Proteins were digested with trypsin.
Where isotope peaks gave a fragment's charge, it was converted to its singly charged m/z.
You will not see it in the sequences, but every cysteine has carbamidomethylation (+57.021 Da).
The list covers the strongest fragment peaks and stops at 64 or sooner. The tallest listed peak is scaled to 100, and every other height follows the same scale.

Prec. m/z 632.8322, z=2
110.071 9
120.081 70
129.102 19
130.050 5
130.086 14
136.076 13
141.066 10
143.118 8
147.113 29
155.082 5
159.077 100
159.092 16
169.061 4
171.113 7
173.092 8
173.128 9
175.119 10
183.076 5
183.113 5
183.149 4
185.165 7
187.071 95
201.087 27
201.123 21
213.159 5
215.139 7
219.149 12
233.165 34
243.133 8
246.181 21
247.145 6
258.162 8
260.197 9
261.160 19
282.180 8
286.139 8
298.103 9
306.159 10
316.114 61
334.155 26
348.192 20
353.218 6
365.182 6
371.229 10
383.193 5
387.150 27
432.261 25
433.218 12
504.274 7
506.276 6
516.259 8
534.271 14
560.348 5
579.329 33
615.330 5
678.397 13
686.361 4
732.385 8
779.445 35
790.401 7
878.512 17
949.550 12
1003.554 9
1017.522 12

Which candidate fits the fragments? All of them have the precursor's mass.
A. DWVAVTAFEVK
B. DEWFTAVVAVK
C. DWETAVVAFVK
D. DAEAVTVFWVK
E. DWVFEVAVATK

Option D, DAEAVTVFWVK. Counting the matched b and y ions gives 2 for A, 2 for B, 3 for C, 11 for D and 2 for E.

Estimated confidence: near certain
Interpreted peaks: 159.077 = a2, 187.071 = b2, 120.081 = Imm-F, 316.114 = b3, 779.445 = y6, 579.329 = y4, 147.113 = y1, 201.087 = int AE, 387.150 = b4, 334.155 = int FW, 432.261 = y3, 246.181 = y2, 201.123 = int VT, 348.192 = int TVF, 129.102 = y1-H2O, 878.512 = y7, 159.092 = Imm-W, 130.086 = y1-NH3, 534.271 = int TVFW, 678.397 = y5, 219.149 = int VF-CO, 949.550 = y8, 306.159 = int FW-CO, 371.229 = int AVTV, 173.128 = int VT-CO, 298.103 = b3-H2O, 173.092 = int AE-CO, 143.118 = int AV-CO, 171.113 = int AV, 247.145 = int VF, 183.113 = int VT-H2O, 183.076 = int AE-H2O, 169.061 = b2-H2O